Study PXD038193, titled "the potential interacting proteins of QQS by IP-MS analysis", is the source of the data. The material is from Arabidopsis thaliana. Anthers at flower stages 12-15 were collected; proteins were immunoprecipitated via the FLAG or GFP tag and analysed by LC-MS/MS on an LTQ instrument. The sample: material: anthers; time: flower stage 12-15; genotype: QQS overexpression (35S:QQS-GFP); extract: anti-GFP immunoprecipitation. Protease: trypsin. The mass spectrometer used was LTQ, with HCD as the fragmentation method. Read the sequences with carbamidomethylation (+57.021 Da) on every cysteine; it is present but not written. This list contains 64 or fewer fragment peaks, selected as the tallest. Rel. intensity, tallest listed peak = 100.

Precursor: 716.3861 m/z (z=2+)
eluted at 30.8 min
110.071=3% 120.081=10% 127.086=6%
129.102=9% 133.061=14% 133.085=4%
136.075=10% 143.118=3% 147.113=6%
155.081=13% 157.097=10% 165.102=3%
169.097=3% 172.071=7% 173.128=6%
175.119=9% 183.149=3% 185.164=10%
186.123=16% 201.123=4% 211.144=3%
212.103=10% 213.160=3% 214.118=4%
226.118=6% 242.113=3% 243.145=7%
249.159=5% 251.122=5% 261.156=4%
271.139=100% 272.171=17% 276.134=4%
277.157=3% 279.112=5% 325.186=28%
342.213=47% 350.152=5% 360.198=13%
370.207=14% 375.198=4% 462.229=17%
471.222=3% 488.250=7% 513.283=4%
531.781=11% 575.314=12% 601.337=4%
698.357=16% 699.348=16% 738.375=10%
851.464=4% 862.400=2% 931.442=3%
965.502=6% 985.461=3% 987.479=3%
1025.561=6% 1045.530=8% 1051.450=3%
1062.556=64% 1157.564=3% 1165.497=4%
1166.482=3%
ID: VGNVPNLYLSNNK
Confidence: 0.99
Modified residues: none
Cleavages seen: 11 of 12
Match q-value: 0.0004
Measured neutral mass: 1430.758 Da
Cleavage: one end was not made by the enzyme
Order not shown by the fragments: V1-G2
What each peak is: 147.113 -> y1; 261.156 -> y2; 375.198 -> y3; 462.229 -> y4; 575.314 -> y5; 738.375 -> y6; 851.464 -> y7; 965.502 -> y8; 1062.556 -> y9; 531.781 -> y9^2; 157.097 -> b2; 271.139 -> b3; 370.207 -> b4; 1045.530 -> y9-NH3; 129.102 -> a2; 243.145 -> a3; 342.213 -> a4; 172.071 -> internal GN; 173.128 -> internal LS-CO; 186.123 -> internal NV-CO; 201.123 -> internal LS; 212.103 -> internal PN; 214.118 -> internal NV; 249.159 -> internal LY-CO; 277.157 -> internal LY; 325.186 -> internal PNL; 488.250 -> internal PNLY; 601.337 -> internal PNLYL; 136.075 -> imm Y